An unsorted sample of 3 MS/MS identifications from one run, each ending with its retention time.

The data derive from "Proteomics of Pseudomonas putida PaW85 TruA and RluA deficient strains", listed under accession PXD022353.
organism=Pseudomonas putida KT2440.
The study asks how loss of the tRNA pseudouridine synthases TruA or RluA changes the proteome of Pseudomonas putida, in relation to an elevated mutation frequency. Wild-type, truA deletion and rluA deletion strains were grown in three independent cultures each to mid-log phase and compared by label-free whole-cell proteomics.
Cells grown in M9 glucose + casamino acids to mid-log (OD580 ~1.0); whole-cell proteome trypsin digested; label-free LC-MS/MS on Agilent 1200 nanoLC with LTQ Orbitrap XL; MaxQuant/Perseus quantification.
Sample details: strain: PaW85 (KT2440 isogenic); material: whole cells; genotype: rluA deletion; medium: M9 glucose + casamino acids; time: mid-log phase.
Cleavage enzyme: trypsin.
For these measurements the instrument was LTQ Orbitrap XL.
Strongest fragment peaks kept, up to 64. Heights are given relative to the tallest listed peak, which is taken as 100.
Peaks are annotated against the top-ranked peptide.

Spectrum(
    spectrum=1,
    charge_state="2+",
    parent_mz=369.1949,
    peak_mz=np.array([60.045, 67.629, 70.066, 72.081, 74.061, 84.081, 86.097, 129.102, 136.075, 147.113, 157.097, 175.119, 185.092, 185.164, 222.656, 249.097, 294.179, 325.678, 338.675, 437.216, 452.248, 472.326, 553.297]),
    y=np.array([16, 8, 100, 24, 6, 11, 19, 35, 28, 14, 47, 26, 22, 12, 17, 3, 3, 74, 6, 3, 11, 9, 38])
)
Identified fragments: {"a1": 60.045, "Imm-P": 70.066, "Imm-T": 74.061, "Imm-K-NH3": 84.081, "y1-H2O": 129.102, "y1": 147.113, "a2": 157.097, "b2": 185.092, "y2": 294.179, "y6++": 325.678, "y4": 452.248, "y5": 553.297}
Hits: {"SPTGTFK": 0.99}
RT: 37.5 min

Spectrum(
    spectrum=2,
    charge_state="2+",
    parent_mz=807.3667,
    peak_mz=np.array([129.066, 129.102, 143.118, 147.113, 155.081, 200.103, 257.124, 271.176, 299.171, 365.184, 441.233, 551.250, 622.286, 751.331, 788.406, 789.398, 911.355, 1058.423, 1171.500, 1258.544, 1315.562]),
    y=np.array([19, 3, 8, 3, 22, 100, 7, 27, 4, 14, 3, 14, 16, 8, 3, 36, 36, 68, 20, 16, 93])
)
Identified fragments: {"b2": 129.066, "y1-H2O": 129.102, "y1": 147.113, "b3": 200.103, "a4": 271.176, "b4": 299.171, "y3": 365.184, "y5": 551.250, "y6": 622.286, "y7": 751.331, "y8": 911.355, "y9": 1058.423, "y11": 1258.544, "y12": 1315.562}
Hits: {"GAAVGSLFC(cam)EAGESMK": 0.99}
RT: 156.3 min

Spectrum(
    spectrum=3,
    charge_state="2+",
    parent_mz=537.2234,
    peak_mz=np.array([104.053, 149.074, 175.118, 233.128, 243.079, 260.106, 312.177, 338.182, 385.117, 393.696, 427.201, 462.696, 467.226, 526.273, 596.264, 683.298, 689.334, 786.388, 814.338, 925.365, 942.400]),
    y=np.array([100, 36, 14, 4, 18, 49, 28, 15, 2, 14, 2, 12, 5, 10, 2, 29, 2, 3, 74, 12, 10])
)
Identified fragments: {"Imm-M": 104.053, "y1": 175.118, "b2-NH3": 243.079, "b2": 260.106, "y2": 338.182, "y7-H2O++": 462.696, "y3": 467.226, "y4": 596.264, "y5": 683.298, "y6": 814.338, "y7-NH3": 925.365, "y7": 942.400}
Hits: {"MQMSEEYR": 0.99}
RT: 64.7 min